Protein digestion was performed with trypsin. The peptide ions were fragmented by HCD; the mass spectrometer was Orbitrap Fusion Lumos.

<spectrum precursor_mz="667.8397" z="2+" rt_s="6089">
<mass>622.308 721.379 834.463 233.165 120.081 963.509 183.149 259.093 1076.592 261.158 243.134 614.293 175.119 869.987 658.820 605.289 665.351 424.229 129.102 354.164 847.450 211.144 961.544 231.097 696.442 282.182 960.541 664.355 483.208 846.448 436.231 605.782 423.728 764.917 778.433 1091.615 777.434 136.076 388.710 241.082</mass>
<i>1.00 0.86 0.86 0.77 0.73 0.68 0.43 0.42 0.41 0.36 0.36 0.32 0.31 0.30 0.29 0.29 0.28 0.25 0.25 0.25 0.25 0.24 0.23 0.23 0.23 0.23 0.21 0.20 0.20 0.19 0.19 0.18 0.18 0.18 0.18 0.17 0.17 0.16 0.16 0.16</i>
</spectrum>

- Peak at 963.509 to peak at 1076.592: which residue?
  A residue mass of 113.084, that of leucine or isoleucine (L/I), matches the observed gap of 113.083.

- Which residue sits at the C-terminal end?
  R, that is, arginine.

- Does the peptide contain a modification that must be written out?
  No reportable modification.

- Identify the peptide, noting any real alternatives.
  - EELELVWNFR | 99%

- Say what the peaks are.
  y4 = 622.308 | y5 = 721.379 | y6 = 834.463 | imm F = 120.081 | y7 = 963.509 | b2 = 259.093 | y8 = 1076.592 | EL internal = 243.134 | y1 = 175.119 | y4-NH3 = 605.289 | b3-H2O = 354.164 | a2 = 231.097 | b4-H2O = 483.208 | y3 = 436.231 | b2-H2O = 241.082

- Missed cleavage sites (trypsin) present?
  There are none.